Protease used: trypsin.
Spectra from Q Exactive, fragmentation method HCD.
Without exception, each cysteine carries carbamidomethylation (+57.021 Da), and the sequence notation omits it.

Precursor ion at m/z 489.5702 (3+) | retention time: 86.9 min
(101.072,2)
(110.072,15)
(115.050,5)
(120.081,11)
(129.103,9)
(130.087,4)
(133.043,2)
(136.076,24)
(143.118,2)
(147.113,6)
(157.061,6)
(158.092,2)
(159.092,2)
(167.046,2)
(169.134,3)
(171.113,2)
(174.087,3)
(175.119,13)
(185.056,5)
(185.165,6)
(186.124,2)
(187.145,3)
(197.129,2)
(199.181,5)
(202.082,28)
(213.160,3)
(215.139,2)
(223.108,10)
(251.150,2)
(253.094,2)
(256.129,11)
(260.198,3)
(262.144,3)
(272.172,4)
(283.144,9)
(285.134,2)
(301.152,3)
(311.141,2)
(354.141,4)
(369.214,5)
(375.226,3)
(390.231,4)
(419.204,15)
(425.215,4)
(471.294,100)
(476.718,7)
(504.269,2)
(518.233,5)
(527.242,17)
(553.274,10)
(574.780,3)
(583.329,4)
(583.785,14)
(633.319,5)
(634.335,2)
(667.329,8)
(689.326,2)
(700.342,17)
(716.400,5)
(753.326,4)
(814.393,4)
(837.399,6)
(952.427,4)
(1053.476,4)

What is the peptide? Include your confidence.
SNVLTDHFQYSR, probability 0.99

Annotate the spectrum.
101.072 is immonium Q, 110.072 is immonium H, 120.081 is immonium F, 136.076 is immonium Y, 158.092 is y1-NH3, 174.087 is a2, 175.119 is y1, 185.056 is b2-NH3, 185.165 is int(VL-CO), 187.145 is int(LT-CO), 197.129 is int(LT-H2O), 202.082 is b2, 213.160 is int(VL), 215.139 is int(LT), 253.094 is int(DH), 283.144 is b3-H2O, 285.134 is int(HF), 301.152 is b3, 354.141 is int(TDH), 419.204 is y6++, 425.215 is y3, 476.718 is y7++, 518.233 is y8-H2O++, 527.242 is y8++, 553.274 is y4, 574.780 is y9-H2O++, 583.785 is y9++, 633.319 is y10++, 700.342 is y5, 837.399 is y6, 952.427 is y7, 1053.476 is y8

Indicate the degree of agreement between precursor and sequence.
The calculated value is m/z 489.5723, and the resulting error is -4.2 ppm.

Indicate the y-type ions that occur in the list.
y1, y3, y4, y5, y6, y7, y8, y9 and y10.

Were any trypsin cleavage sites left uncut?
None were missed.